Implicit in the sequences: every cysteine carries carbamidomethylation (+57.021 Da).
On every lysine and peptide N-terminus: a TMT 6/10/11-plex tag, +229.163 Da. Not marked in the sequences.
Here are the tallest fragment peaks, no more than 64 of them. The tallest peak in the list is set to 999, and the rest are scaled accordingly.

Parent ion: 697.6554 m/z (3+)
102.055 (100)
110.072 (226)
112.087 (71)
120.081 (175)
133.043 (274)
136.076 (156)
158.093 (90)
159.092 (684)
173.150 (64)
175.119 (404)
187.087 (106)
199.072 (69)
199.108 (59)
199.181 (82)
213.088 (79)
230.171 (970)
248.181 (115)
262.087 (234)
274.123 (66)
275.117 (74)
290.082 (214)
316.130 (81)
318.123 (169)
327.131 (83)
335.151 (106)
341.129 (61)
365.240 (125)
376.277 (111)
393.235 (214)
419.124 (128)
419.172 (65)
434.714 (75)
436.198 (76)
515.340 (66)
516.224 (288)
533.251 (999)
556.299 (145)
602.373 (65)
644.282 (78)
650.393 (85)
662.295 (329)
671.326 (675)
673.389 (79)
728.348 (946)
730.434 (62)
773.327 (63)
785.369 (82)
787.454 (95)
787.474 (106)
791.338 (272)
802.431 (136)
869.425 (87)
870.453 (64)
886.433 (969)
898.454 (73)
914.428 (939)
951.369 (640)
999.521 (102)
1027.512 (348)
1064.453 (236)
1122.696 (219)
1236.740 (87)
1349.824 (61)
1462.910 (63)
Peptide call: YYDGWLICEEPTCR
Est. probability: 0.99
Modified residues: only the fixed ones | Calculated mass: 2089.9440 Da | Source protein: DNA polymerase alpha catalytic subunit (POLA1, P09884) | Position in protein: 1341-1354 | Organism: Homo sapiens | Observed mass: 2089.944 Da | Order taken from the database: none
Identified fragments:
imm E	102.06
imm R-NH3	112.09
imm C(cam)	133.04
imm Y	136.08
y1-NH3	158.09
imm W	159.09
y1	175.12
PT internal	199.11
cleaved tag	230.17
TC internal	262.09
IC internal	274.12
CE internal	290.08
y2-NH3	318.12
y2	335.15
a1	365.24
b1	393.24
CEE internal	419.12
y3-NH3	419.17
y3	436.20
y4-NH3	516.22
y4	533.25
b2	556.30
y5-H2O	644.28
y5	662.30
b3	671.33
b4	728.35
y6-H2O	773.33
y6	791.34
a5	886.43
b5	914.43
y7	951.37
a6	999.52
b6	1027.51
y8	1064.45

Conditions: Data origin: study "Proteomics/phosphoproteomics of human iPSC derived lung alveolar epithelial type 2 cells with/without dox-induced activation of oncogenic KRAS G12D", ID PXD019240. The material is from Homo sapiens. Conditions of this sample: strain: iPSC line with NKX2-1 GFP and SFTPC tdTomato reporters; material: iPSC-derived alveolar epithelial type 2 cells; genotype: doxycycline-inducible KRAS G12D in AAVS1; extract: whole proteome; tmt mix: doxycycline vs vehicle. Protease for the digest: trypsin. Which instrument? Q Exactive HF-X. Fragments with a clear isotope pattern were recalculated as singly charged ions.